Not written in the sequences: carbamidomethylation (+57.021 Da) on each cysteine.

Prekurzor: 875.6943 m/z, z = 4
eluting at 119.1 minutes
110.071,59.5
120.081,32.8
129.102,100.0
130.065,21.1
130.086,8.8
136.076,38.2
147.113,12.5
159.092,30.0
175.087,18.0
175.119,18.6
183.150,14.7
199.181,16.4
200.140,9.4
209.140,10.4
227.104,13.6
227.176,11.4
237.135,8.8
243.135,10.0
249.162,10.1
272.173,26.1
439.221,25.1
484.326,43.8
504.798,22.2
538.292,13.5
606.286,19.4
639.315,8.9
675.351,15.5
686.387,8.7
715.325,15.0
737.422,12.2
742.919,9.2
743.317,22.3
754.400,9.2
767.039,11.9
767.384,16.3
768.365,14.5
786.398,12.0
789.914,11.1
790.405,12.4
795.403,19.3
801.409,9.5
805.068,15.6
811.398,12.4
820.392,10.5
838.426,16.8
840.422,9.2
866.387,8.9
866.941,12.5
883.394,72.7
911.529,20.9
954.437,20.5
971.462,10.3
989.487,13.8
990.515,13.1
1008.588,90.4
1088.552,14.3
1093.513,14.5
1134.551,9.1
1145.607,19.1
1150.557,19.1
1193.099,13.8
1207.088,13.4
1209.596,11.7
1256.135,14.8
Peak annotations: 110.071 (Imm-H), 120.081 (Imm-F), 129.102 (y1-H2O), 130.086 (y1-NH3), 136.076 (Imm-Y), 147.113 (y1), 159.092 (Imm-W), 439.221 (y3), 538.292 (y4), 606.286 (b12 2+), 639.315 (b7), 675.351 (y5), 767.039 (b21 3+), 768.365 (b8), 883.394 (b9), 954.437 (b10), 971.462 (y7-H2O), 989.487 (y7), 1088.552 (y8), 1209.596 (y19 2+), 1256.135 (b23 2+)
Potential peptides:
1. (pyro)-QRLGGGSEDAKEIMQHRFFAGIVWQHVYEK (0.90)
Chemical formula: C158H235N45O44S; Monoisotopic mass: 3498.7255 Da; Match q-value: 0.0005; Measured neutral mass: 3498.748 Da; Order not fixed by the main ion series: Q1-S7, I13-G21, W24-Q25, Y28-E29

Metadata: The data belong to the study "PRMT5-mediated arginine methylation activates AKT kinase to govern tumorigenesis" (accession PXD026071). The sample comes from Homo sapiens. Conditions of this sample: strain: HEK293T; material: cells; genotype: HA-AKT1 overexpression; time: 48 h post transfection; extract: HA immunoprecipitation, AKT1 gel band. The digesting enzyme was trypsin. Acquired on Orbitrap Fusion Lumos with HCD.